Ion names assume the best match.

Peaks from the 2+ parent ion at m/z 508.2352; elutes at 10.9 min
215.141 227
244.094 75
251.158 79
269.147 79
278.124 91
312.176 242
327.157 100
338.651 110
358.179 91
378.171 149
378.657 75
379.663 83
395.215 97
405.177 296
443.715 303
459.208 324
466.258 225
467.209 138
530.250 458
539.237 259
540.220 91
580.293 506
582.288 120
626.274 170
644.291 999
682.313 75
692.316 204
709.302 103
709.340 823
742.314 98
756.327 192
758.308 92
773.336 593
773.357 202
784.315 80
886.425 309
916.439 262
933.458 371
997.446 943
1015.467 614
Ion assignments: 215.141 = a2, 312.176 = y2, 378.171 = y6-H2O++, 378.657 = y6-NH3++, 395.215 = y3-CH4SO, 443.715 = y7++, 459.208 = y3, 530.250 = y4, 539.237 = b5-H2O, 540.220 = b5-NH3, 580.293 = y5-CH4SO, 644.291 = y5, 709.340 = y6-CH4SO, 773.336 = y6, 886.425 = y7, 1015.467 = p
What it could be: {"ELENAM[Oxidation]HR": "99%"}
Mods: oxidation on M6
Elemental formula: C40H66N14O15S
Matched intensity: 59%
Cleavages seen: 6 of 7
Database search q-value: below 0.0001
Organism: Caulobacter vibrioides
Order not fixed by the main ion series: H7-R8

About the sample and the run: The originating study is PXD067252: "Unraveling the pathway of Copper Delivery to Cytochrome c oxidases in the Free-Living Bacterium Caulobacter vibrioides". The sample was sourced from Caulobacter vibrioides NA1000. The sample: strain: NA1000; material: whole cells. The digest was prepared with trypsin. The instrument was timsTOF Pro.